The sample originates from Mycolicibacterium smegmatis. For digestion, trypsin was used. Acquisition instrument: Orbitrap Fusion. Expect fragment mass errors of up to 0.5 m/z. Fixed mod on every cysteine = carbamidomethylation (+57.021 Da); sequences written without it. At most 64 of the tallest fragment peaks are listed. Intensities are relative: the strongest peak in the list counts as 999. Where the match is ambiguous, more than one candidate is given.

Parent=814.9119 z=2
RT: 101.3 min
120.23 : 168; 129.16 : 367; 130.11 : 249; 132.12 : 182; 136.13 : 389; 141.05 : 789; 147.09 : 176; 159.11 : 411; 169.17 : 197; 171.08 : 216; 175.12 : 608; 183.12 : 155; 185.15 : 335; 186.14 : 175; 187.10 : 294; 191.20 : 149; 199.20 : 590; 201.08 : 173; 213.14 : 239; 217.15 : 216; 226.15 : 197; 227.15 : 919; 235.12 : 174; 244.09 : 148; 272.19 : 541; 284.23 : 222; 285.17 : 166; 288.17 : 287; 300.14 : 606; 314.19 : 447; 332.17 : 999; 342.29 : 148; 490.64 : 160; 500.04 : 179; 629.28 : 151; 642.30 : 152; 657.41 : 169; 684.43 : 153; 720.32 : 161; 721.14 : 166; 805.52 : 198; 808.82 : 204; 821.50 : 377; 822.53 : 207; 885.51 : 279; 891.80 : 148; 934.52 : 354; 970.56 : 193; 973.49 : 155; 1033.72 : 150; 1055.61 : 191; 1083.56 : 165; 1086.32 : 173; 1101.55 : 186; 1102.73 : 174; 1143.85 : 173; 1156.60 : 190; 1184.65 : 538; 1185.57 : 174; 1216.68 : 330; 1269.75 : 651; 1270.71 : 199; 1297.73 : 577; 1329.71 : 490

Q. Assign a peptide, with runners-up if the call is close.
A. IWLDEIEREIPES
Estimated probability: 99%

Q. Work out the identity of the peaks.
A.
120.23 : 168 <?>; 129.16 : 367 <?>; 130.11 : 249 <?>; 132.12 : 182 <?>; 136.13 : 389 <?>; 141.05 : 789 <?>; 147.09 : 176 <?>; 159.11 : 411 <imm(W)>; 169.17 : 197 <?>; 171.08 : 216 <?>; 175.12 : 608 <?>; 183.12 : 155 <?>; 185.15 : 335 <?>; 186.14 : 175 <?>; 187.10 : 294 <?>; 191.20 : 149 <?>; 199.20 : 590 <?>; 201.08 : 173 <?>; 213.14 : 239 <?>; 217.15 : 216 <y2-H2O>; 226.15 : 197 <?>; 227.15 : 919 <?>; 235.12 : 174 <y2>; 244.09 : 148 <?>; 272.19 : 541 <a2>; 284.23 : 222 <?>; 285.17 : 166 <?>; 288.17 : 287 <?>; 300.14 : 606 <b2>; 314.19 : 447 <y3-H2O>; 332.17 : 999 <y3>; 342.29 : 148 <?>; 490.64 : 160 <?>; 500.04 : 179 <?>; 629.28 : 151 <a5>; 642.30 : 152 <?>; 657.41 : 169 <b5>; 684.43 : 153 <?>; 720.32 : 161 <?>; 721.14 : 166 <?>; 805.52 : 198 <?>; 808.82 : 204 <?>; 821.50 : 377 <?>; 822.53 : 207 <?>; 885.51 : 279 <?>; 891.80 : 148 <?>; 934.52 : 354 <?>; 970.56 : 193 <?>; 973.49 : 155 <?>; 1033.72 : 150 <?>; 1055.61 : 191 <b8>; 1083.56 : 165 <y9-H2O>; 1086.32 : 173 <?>; 1101.55 : 186 <y9>; 1102.73 : 174 <?>; 1143.85 : 173 <?>; 1156.60 : 190 <a9>; 1184.65 : 538 <b9>; 1185.57 : 174 <b9 M+1>; 1216.68 : 330 <y10>; 1269.75 : 651 <?>; 1270.71 : 199 <?>; 1297.73 : 577 <b10>; 1329.71 : 490 <y11>

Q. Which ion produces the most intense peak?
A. You are looking at y3 at m/z 332.17, which corresponds to the last 3 residues (PES), charge 1+.

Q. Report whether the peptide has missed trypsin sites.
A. Yes, 1; the enzyme did not cut after R8.